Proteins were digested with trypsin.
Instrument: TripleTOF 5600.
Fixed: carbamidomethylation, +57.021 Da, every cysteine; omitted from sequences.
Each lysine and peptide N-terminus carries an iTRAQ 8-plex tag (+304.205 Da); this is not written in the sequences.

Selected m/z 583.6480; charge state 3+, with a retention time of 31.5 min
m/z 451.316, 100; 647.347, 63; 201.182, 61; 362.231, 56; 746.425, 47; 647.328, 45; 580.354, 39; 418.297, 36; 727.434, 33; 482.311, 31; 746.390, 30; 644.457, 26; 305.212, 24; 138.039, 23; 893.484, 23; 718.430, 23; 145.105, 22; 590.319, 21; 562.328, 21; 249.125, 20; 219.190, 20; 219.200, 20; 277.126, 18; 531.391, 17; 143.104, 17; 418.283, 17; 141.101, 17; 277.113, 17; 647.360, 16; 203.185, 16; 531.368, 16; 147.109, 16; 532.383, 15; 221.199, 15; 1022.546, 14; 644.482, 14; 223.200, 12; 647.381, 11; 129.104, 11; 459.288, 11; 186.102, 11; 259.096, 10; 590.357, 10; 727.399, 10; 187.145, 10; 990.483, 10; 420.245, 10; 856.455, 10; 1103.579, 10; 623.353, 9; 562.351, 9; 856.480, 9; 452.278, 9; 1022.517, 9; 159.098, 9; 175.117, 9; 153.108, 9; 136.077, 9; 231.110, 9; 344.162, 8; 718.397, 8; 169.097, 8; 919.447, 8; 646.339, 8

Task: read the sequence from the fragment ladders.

For the precursor at m/z 583.6480 in charge state 3+, the neutral mass is 1747.922 Da.

y ions read from the C-terminal end; the starting point is water plus a proton (19.018):
y1 451.316: +432.298 = K(+304.21)
y2 580.354: +129.038 = E
y3 727.434: +147.080 = F
y4 856.480: +129.046 = E
Intact peptide (MH+) less the final y ion: 892.45 = a gap, left open

b ladder from the N-terminus, baseline proton = 1.007:
b1 362.231: +361.224 = G with the terminal +304.21
b2 459.288: +97.057 = P
b3 590.319: +131.031 = M
b4 647.347: +57.028 = G
b5 746.425: +99.078 = V
b6 893.484: +147.059 = F
b7 1022.517: +129.033 = E
From the final b ion to the full peptide (MH+, water subtracted): 708.40 = a gap, left open

Matched to GPMGVFEFEK, 1747.943 Da calc.

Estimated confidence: very high, 99%
Ion assignments: 305.21 [tag ion] | 362.23 [b1] | 451.32 [y1] | 459.29 [b2] | 562.33 [a3] | 562.35 [y2-H2O] | 580.35 [y2] | 590.32 [b3] | 647.35 [b4] | 727.43 [y3] | 746.43 [b5] | 856.48 [y4] | 893.48 [b6] | 1022.52 [b7]